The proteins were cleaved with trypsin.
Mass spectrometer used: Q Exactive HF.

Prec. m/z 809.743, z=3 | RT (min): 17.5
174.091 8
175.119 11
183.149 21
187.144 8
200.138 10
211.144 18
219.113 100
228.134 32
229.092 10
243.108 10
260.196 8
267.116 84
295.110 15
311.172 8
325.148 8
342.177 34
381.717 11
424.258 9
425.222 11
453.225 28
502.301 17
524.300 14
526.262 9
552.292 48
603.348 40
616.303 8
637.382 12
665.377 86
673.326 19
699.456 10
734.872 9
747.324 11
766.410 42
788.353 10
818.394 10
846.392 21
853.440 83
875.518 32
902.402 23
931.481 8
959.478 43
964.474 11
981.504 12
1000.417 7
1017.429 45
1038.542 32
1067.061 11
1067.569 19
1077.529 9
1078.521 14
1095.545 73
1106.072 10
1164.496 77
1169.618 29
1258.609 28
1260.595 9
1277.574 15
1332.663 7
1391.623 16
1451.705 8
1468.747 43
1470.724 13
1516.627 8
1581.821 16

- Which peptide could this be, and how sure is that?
  YMPAFHVLPLYGGQSYTNQLK (prob. 99%)

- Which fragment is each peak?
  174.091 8 [none]
175.119 11 [none]
183.149 21 [internal-LP-CO]
187.144 8 [none]
200.138 10 [none]
211.144 18 [internal-LP]
219.113 100 [internal-AF]
228.134 32 [none]
229.092 10 [none]
243.108 10 [internal-NQ]
260.196 8 [y2+]
267.116 84 [a2+]
295.110 15 [b2+]
311.172 8 [none]
325.148 8 [none]
342.177 34 [none]
381.717 11 [none]
424.258 9 [none]
425.222 11 [none]
453.225 28 [internal-PAFH]
502.301 17 [y4+]
524.300 14 [none]
526.262 9 [none]
552.292 48 [internal-PAFHV]
603.348 40 [y5+]
616.303 8 [none]
637.382 12 [none]
665.377 86 [internal-PAFHVL]
673.326 19 [none]
699.456 10 [none]
734.872 9 [y13++]
747.324 11 [b6+]
766.410 42 [y6+]
788.353 10 [none]
818.394 10 [none]
846.392 21 [b7+]
853.440 83 [y7+]
875.518 32 [none]
902.402 23 [none]
931.481 8 [a8+]
959.478 43 [b8+]
964.474 11 [y8-NH3+]
981.504 12 [y8+]
1000.417 7 [none]
1017.429 45 [none]
1038.542 32 [b9-H2O+]
1067.061 11 [y19++]
1067.569 19 [y19++ 13C]
1077.529 9 [y10-H2O+]
1078.521 14 [y10-NH3+]
1095.545 73 [y10+]
1106.072 10 [none]
1164.496 77 [none]
1169.618 29 [b10+]
1258.609 28 [y11+]
1260.595 9 [none]
1277.574 15 [none]
1332.663 7 [b11+]
1391.623 16 [none]
1451.705 8 [y13-NH3+]
1468.747 43 [y13+]
1470.724 13 [none]
1516.627 8 [none]
1581.821 16 [y14+]

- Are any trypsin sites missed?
  None.

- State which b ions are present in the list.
  b2, b6, b7, b8, b10 and b11.